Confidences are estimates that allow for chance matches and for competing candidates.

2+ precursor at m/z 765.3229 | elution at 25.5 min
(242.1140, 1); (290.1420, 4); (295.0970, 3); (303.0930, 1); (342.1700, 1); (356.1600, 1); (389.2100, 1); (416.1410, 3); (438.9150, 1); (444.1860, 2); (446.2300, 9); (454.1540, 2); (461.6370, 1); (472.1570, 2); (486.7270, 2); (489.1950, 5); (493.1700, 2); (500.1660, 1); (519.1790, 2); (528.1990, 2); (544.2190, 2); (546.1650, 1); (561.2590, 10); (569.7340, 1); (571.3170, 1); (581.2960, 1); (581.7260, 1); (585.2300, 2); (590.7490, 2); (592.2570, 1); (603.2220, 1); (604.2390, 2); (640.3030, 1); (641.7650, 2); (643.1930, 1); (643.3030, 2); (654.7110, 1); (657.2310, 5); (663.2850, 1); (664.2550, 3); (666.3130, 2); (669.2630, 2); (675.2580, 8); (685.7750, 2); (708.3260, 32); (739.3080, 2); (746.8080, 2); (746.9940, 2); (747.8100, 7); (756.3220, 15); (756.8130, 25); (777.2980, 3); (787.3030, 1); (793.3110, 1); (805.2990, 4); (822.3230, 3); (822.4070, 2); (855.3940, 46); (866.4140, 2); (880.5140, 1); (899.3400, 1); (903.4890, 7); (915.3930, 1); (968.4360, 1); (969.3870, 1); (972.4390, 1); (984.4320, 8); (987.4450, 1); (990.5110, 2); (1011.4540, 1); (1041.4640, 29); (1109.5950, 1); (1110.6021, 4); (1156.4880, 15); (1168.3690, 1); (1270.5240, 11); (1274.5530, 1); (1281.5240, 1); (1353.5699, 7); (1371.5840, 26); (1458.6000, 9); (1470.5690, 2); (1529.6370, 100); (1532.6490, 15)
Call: ASTNN(+0.98)GEFFDGVDR
Match confidence: 0.99
Modifications: deamidation on N5; Chemical formula: C64H92N18O26; Calculated mass: 1528.6430 Da; Mass error: -7.7 ppm; Backbone bonds with an ion: 12 of 13; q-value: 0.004; Order not shown by the fragments: D13-R14
Peak identities: y2 +DR at 290.14, y3 +V at 389.21, y4 +G at 446.23, y5 +D at 561.26, y6 +F at 708.33, y7 +F at 855.39, y8 +E at 984.43, y9 +G at 1041.46, y10 +N(+0.98) at 1156.49, y11 +N at 1270.52, y12 +T at 1371.58, y13 +S at 1458.60, b5 at 489.20, b7 +GE at 675.26, b8 +F at 822.32, b9 +F at 969.39, y10-18^2 at 569.73, y12-18 at 1353.57, b3-18 at 242.11, b4-18 at 356.16, b5-17 at 472.16, b6-18 at 528.20, b7-18 at 657.23, b8-17 at 805.30, prec-18^2 at 756.32, prec-17^2 at 756.81, prec at 1529.64, int NN(+0.98)GE at 416.14

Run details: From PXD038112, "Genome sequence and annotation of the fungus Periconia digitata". The origin of the sample is Periconia digitata. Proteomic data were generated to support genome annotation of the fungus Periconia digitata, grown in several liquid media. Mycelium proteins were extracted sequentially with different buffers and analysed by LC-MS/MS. Peptides were produced with trypsin as the protease. Data acquired on timsTOF Pro.